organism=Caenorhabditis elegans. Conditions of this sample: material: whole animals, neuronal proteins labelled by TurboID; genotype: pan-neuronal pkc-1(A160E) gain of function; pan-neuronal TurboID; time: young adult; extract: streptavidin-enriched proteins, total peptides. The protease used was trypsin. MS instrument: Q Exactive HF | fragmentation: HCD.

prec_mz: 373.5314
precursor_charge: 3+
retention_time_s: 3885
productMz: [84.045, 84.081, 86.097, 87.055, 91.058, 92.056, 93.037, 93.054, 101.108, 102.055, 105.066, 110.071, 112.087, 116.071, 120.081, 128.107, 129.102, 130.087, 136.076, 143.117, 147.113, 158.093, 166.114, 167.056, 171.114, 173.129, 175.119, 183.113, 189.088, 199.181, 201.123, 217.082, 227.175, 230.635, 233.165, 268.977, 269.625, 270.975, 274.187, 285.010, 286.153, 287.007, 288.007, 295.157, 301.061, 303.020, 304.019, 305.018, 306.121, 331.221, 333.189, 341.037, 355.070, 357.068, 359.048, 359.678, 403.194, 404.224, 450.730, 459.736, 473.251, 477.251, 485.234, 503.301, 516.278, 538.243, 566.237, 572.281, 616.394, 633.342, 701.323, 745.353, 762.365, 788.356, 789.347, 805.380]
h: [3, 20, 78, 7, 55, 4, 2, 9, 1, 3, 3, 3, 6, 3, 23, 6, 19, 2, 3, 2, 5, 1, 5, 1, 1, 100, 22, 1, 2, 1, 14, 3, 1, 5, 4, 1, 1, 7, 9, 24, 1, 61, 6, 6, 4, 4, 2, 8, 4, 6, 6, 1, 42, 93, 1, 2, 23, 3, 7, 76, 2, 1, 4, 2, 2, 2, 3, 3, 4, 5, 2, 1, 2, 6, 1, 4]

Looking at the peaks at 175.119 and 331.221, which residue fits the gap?
The peaks are 156.102 apart, matching arginine (R) with residue mass 156.101.

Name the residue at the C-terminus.
R, arginine.

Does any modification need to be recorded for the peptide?
No, none to report.

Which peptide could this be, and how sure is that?
SIISEEERR
Confidence: 0.99

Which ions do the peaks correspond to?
[(173.129, "a_2"), (86.097, "Imm-L/I"), (459.736, "y_7++"), (403.194, "y_6++"), (175.119, "y_1"), (201.123, "b_2"), (450.730, "y_7-H2O++"), (295.157, "y_4++"), (331.221, "y_2"), (112.087, "Imm-R-NH3"), (166.114, "y_2++"), (230.635, "y_3++"), (805.380, "y_6"), (102.055, "Imm-E"), (572.281, "y_4-NH3"), (84.045, "Imm-E-H2O"), (217.082, "internal SE"), (516.278, "y_8++"), (359.678, "y_5++"), (701.323, "y_5-NH3"), (189.088, "internal SE-CO"), (199.181, "internal II-CO"), (158.093, "y_1-NH3"), (183.113, "b_2-H2O"), (227.175, "internal II"), (286.153, "y_4-H2O++")]

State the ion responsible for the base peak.
The identity of the m/z 173.129 peak is a_2: the first 2 residues (SI), charge 1+, minus CO.

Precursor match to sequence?
Calculation gives m/z 373.5315, hence an error of -0.3 ppm.